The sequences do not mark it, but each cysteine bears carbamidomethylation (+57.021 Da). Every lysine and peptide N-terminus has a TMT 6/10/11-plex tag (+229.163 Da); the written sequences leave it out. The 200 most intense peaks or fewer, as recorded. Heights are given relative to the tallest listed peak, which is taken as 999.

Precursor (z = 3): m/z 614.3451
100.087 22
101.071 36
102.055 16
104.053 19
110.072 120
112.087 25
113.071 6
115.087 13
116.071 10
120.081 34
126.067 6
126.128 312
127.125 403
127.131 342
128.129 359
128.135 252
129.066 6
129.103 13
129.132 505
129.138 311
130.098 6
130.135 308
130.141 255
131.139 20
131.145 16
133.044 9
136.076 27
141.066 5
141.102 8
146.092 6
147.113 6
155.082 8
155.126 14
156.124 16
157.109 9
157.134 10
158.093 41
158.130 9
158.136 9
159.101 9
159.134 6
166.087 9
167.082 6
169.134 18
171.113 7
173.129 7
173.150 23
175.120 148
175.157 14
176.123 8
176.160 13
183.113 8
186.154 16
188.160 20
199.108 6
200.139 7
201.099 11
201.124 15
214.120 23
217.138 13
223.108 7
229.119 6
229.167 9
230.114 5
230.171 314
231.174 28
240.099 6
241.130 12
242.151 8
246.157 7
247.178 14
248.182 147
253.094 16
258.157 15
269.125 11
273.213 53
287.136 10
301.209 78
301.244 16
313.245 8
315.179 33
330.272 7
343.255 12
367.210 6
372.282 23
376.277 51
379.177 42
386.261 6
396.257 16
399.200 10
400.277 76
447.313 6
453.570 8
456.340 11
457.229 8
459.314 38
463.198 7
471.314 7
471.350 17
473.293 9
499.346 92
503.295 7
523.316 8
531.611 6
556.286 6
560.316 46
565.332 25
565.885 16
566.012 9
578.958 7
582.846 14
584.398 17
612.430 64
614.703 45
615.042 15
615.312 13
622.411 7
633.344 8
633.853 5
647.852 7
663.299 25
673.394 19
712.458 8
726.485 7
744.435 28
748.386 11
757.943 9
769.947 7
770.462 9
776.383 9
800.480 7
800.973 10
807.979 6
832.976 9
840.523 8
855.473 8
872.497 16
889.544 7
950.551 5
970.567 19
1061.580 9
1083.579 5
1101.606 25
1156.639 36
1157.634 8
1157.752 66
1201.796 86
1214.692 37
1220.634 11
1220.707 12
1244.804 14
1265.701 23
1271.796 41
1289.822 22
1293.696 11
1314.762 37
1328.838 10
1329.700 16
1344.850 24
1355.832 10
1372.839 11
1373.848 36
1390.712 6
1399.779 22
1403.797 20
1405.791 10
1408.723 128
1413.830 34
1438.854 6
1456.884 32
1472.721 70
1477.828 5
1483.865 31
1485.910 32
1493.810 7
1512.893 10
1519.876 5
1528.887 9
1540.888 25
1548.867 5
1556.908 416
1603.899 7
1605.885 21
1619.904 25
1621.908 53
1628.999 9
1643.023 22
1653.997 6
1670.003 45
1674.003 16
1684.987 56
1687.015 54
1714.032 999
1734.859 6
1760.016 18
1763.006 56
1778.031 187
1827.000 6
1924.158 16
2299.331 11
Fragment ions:
175.12  y1
301.21  b1
400.28  b2
499.35  b3
612.43  b4
1157.75  b7
1271.80  b8
1372.84  b9
1519.88  b10
157.11  y1-H2O
158.09  y1-NH3
258.16  y2-CH4SO
273.21  a1
372.28  a2
471.35  a3
1344.85  a9
104.05  immonium M
112.09  immonium R-NH3
230.17  intact tag
126.13  reporter ion
127.13  reporter ion
127.13  reporter ion
128.13  reporter ion
128.14  reporter ion
129.13  reporter ion
129.14  reporter ion
130.14  reporter ion
130.14  reporter ion
131.14  reporter ion
131.15  reporter ion
176.12  y1 isotope
231.17  intact tag isotope
Plausible peptides:
1. AVVLMGKNTM(ox)M(ox)R - 0.85
Precursor error: -0.2 ppm
Share of listed intensity explained: 48%
Cleavages seen: 9 of 11
Source protein: Large ribosomal subunit protein uL10 (RPLP0, P05388)
Protein positions: 51-62
Protein's organism: Homo sapiens
Order not shown by the fragments: M5-K7

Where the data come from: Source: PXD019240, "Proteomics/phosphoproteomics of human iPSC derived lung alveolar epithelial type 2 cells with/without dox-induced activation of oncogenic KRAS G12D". Sample origin: Homo sapiens. Sample details: strain: iPSC line with NKX2-1 GFP and SFTPC tdTomato reporters; material: iPSC-derived alveolar epithelial type 2 cells; genotype: doxycycline-inducible KRAS G12D in AAVS1; extract: whole proteome; tmt mix: doxycycline vs vehicle. Peptides were generated by digestion with trypsin. Source instrument: Q Exactive HF-X. Fragment peaks have been charge-reduced to 1+ wherever their charge could be determined.